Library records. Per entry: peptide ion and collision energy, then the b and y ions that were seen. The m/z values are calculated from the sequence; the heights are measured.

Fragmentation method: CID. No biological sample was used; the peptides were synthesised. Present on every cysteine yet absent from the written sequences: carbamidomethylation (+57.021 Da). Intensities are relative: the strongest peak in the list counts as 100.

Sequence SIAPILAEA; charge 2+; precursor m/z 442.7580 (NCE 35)
201.123	64	b2
219.098	28	y2
272.160	22	b3
290.135	66	y3
369.213	8	b4
403.219	33	y4
482.297	28	b5
516.303	8	y5
595.381	100	b6
613.356	25	y6
666.419	65	b7
684.393	37	y7
795.461	73	b8
797.477	11	y8

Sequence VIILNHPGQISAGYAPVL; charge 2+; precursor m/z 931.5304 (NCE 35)
326.244	1	b3
328.223	44	y3
399.260	21	y4
439.328	1	b4
543.327	1	b10^2+
553.371	1	b5
562.324	2	y5
619.345	4	y6
622.362	1	b12^2+
650.872	3	b13^2+
655.349	2	y13^2+
690.382	10	y7
690.430	10	b6
712.370	4	y14^2+
732.404	8	b14^2+
767.922	35	b15^2+
768.912	13	y15^2+
777.414	11	y8
787.482	1	b7
816.449	24	b16^2+
825.454	6	y16^2+
844.504	2	b8
865.983	73	b17^2+
881.996	2	y17^2+
890.498	4	y9
972.562	6	b9
1018.557	1	y10
1075.578	1	y11
1085.647	26	b10
1172.631	14	y12
1172.679	14	b11
1243.716	16	b12
1300.737	5	b13
1309.690	2	y13
1423.733	2	y14
1463.801	39	b14
1534.838	100	b15
1536.817	48	y15
1631.890	1	b16
1649.901	1	y16

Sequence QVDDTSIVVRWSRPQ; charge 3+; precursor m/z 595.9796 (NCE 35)
228.134	2	b2
244.129	2	y2
244.135	2	y4^2+
337.174	1	y5^2+
343.161	1	b3
400.230	2	y3
415.225	13	y6^2+
458.188	1	b4
464.759	15	y7^2+
487.262	4	y4
514.293	35	y8^2+
557.299	1	b10^2+
559.236	1	b5
570.835	18	y9^2+
614.352	30	y10^2+
664.875	32	y11^2+
673.342	5	y5
722.389	23	y12^2+
759.352	1	b7
771.905	9	b13^2+
779.902	100	y13^2+
820.431	5	b14^2+
829.436	3	y14^2+
829.443	3	y6
858.420	1	b8
928.511	1	y7
957.489	1	b9
1027.580	1	y8

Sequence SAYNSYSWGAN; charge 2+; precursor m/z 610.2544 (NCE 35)
204.098	1	y2
261.119	8	y3
322.140	3	b3
436.183	7	b4
447.199	17	y4
523.215	15	b5
534.231	100	y5
686.278	77	b6
697.294	21	y6
773.310	10	b7
784.326	13	y7
898.369	6	y8
959.389	20	b8
1016.411	3	b9
1061.432	1	y9
1087.448	20	b10
1132.469	1	y10

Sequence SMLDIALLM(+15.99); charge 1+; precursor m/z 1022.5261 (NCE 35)
332.164	1	b3
392.221	6	y3
447.191	4	b4
463.258	13	y4
560.275	6	b5
576.343	4	y5
631.312	32	b6
691.370	3	y6
744.396	89	b7
804.454	4	y7
857.480	100	b8

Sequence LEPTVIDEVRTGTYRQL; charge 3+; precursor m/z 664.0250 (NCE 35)
243.134	6	b2
260.160	1	y2
290.166	1	y4^2+
340.187	1	b3
369.201	1	y6^2+
416.262	1	y3
441.234	1	b4
497.775	1	y8^2+
540.303	1	b5
547.309	2	y9^2+
579.325	1	y4
611.831	1	y10^2+
627.340	1	b11^2+
653.387	1	b6
655.851	1	b12^2+
669.344	1	y11^2+
680.373	1	y5
706.375	1	b13^2+
725.886	7	y12^2+
737.394	1	y6
768.414	1	b7
775.420	2	y13^2+
825.944	1	y14^2+
838.442	1	y7
865.957	7	b15^2+
874.471	100	y15^2+
897.456	1	b8
929.987	2	b16^2+
938.992	1	y16^2+
994.543	1	y8
996.525	1	b9
1093.611	1	y9
1152.626	1	b10

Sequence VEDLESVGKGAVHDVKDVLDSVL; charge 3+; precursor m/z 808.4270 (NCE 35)
229.118	2	b2
231.170	1	y2
318.202	1	y3
344.145	11	b3
433.229	1	y4
457.229	4	b4
479.248	1	b9^2+
494.290	1	y9^2+
543.277	1	b11^2+
546.313	4	y5
586.272	7	b5
592.812	2	b12^2+
620.333	8	y11^2+
645.382	7	y6
661.341	19	b13^2+
669.867	2	y12^2+
673.304	16	b6
705.385	8	y13^2+
718.854	52	b14^2+
733.896	9	y14^2+
768.389	29	b15^2+
772.372	9	b7
797.944	3	y15^2+
826.454	12	y16^2+
829.394	3	b8
832.436	15	b16^2+
875.989	3	y17^2+
888.504	5	y8
889.950	40	b17^2+
919.505	28	y18^2+
939.484	42	b18^2+
957.489	5	b9
984.026	31	y19^2+
987.572	14	y9
996.026	65	b19^2+
1040.568	24	y20^2+
1053.539	100	b20^2+
1085.547	5	b11
1097.055	96	b21^2+
1098.081	82	y21^2+
1102.599	11	y10
1146.589	49	b22^2+
1162.603	3	y22^2+
1184.616	12	b12
1239.658	3	y11
1321.675	2	b13
1338.726	1	y12
1409.763	1	y13
1436.702	3	b14
1466.785	1	y14
1535.770	2	b15
1663.865	1	b16
1750.970	1	y17

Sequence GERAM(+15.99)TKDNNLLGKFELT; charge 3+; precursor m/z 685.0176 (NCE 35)
233.150	9	y2
281.126	2	b5^2+
319.181	3	y5^2+
343.172	10	b3
362.192	4	y3
395.697	4	b7^2+
404.234	2	y7^2+
414.210	5	b4
453.211	15	b8^2+
509.261	12	y4
510.232	18	b9^2+
561.245	32	b5
567.254	38	b10^2+
623.796	84	b11^2+
632.333	20	y11^2+
637.356	19	y5
662.293	50	b6
694.377	25	y6
696.380	4	y12^2+
708.849	26	b13^2+
772.896	57	b14^2+
790.388	21	b7
807.461	71	y7
820.422	10	y14^2+
846.430	25	b15^2+
855.940	20	y15^2+
905.415	27	b8
910.952	73	b16^2+
920.545	18	y8
967.494	100	b17^2+
998.512	9	y17^2+
1019.457	5	b9
1034.588	4	y9
1133.500	2	b10
1148.631	6	y10
1246.584	3	b11
1263.658	5	y11
1359.669	1	b12

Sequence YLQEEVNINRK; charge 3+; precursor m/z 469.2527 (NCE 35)
147.113	1	y1
152.111	1	y2^2+
209.132	1	y3^2+
265.674	1	y4^2+
277.155	11	b2
303.214	1	y2
322.696	1	y5^2+
372.230	3	y6^2+
405.213	2	b3
417.257	1	y3
436.751	3	y7^2+
501.272	9	y8^2+
530.341	1	y4
534.256	1	b4
565.302	100	y9^2+
621.844	14	y10^2+
630.323	1	b10^2+
644.384	1	y5
663.298	1	b5
743.452	1	y6
762.367	1	b6
872.495	1	y7
876.410	1	b7
989.494	1	b8
1001.537	1	y8

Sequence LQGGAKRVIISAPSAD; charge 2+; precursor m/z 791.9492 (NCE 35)
242.150	2	b2
292.114	2	y3
299.171	2	b3
356.193	1	b4
389.167	67	y4
405.751	1	b8^2+
427.230	1	b5
460.204	10	y5
462.293	1	b9^2+
514.790	1	y10^2+
518.835	3	b10^2+
547.236	7	y6
555.325	2	b6
562.351	2	b11^2+
578.838	1	y11^2+
597.870	10	b12^2+
614.356	1	y12^2+
646.396	9	b13^2+
660.320	11	y7
671.378	10	y14^2+
689.912	10	b14^2+
711.426	12	b7
725.430	17	b15^2+
735.407	12	y15^2+
773.404	4	y8
810.494	5	b8
872.472	1	y9
923.578	31	b9
1028.573	7	y10
1036.663	65	b10
1123.695	11	b11
1156.668	3	y11
1194.732	100	b12
1227.706	1	y12
1284.727	1	y13
1291.784	1	b13
1341.749	10	y14
1378.817	1	b14
1449.854	1	b15